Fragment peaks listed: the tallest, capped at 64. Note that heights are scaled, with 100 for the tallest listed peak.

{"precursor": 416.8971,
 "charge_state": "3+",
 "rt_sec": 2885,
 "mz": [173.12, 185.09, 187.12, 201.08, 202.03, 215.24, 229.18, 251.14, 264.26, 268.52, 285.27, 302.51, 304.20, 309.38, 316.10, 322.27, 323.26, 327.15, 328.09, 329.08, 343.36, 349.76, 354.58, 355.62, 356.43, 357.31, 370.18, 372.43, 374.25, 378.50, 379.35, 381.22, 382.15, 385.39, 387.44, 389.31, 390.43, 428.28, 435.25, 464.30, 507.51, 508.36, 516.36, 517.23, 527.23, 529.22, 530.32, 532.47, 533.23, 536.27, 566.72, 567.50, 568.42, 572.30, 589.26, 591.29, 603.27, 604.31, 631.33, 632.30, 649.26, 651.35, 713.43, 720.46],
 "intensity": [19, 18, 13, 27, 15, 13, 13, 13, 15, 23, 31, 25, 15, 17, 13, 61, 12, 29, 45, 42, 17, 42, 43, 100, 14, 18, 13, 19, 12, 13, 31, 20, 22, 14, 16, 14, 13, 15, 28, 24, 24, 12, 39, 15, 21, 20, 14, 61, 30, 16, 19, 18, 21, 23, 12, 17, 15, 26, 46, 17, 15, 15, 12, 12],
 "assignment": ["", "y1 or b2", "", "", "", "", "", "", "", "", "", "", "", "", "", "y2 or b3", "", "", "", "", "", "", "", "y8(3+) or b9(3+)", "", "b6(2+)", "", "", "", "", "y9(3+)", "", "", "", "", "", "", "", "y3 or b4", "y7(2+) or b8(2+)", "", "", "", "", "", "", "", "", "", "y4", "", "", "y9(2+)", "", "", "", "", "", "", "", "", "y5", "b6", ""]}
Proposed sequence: LAHLYDTLHR(+10), near certain, 99%
Modifications: a heavy SILAC label on R10
Chemical formula: C50[13C]6H87N13[15N]4O15
Theoretical neutral mass: 1247.6650 Da
Precursor mass error: +3.6 ppm
Matched intensity: 24%
Bonds covered: 3 of 9
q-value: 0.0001
Neutral mass: 1247.669 Da
Residues whose order the peaks leave open: A2-Y5, T7-R10

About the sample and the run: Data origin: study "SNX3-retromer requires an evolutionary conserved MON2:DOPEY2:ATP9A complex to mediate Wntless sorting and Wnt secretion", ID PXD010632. The sample material stems from Homo sapiens. Conditions of this sample: strain: RPE-1; material: cell lysate; extract: GFP nanotrap immunoprecipitation; silac channels: GFP (light), GFP-SNX3 (medium), GFP-SNX12 (heavy). Protein digestion was performed with trypsin. Acquisition: CID on LTQ Orbitrap Velos. Fragment m/z values are accurate only to about 0.5.